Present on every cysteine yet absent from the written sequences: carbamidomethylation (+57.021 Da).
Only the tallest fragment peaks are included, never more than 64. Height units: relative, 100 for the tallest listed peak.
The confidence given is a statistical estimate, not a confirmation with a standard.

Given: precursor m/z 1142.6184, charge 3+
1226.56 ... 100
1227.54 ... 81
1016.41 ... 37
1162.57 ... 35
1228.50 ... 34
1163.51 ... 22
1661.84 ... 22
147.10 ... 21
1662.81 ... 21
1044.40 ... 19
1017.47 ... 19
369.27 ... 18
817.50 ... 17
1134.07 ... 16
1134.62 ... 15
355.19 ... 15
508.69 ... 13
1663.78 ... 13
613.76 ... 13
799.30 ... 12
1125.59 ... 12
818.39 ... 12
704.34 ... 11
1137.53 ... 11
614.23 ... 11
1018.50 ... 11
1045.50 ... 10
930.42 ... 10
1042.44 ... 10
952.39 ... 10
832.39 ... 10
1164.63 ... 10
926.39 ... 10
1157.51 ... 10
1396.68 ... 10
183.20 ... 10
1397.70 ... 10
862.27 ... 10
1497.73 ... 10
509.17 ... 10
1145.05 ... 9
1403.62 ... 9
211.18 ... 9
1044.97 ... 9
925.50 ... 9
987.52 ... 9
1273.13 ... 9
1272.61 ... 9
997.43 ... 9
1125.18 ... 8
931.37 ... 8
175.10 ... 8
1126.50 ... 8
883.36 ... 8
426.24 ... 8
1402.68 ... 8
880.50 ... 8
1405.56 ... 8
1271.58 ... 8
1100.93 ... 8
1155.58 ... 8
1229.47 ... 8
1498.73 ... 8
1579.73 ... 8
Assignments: 175.10 = y1 +R, 832.39 = y7, 1016.41 = y9 +PS, 508.69 = y9^2, 1226.56 = y11 +PL, 613.76 = y11^2, 1396.68 = y13 +GI, 883.36 = y17^2, 704.34 = b7, 817.50 = b8 +L, 930.42 = b9 +I, 1661.84 = b15, 1044.40 = b20^2, 1100.93 = b21^2 +I, 1134.07 = y21-NH3^2 or y21-H2O^2, 818.39 = b8 iso1, 1017.47 = y9 iso1, 1227.54 = y11 iso1, 1397.70 = y13 iso1, 1662.81 = b15 iso1
Peptide call: SIFGDALLIDPLDKYPLSAGIPLPSPQDLM(+15.99)GR, probability 0.90
Mods: oxidation on M30
Molecular formula: C156H249N37O47S
Monoisotopic mass: 3424.7952 Da
Precursor error: +11.1 ppm
Matched intensity: 47%
Bond coverage: 10 of 31
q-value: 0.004
Protein match: 1-phosphatidylinositol 4,5-bisphosphate phosphodiesterase beta-3 (Plcb3, P51432)
Residues: 431-462
Observed mass: 3424.833 Da

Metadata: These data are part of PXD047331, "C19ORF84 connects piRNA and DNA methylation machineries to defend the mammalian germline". The specimen is from Mus musculus. Proteolysis was carried out with trypsin. Run on Orbitrap Fusion Lumos, fragmented with HCD. Fragments were measured at unit resolution, so match them within 0.5 m/z.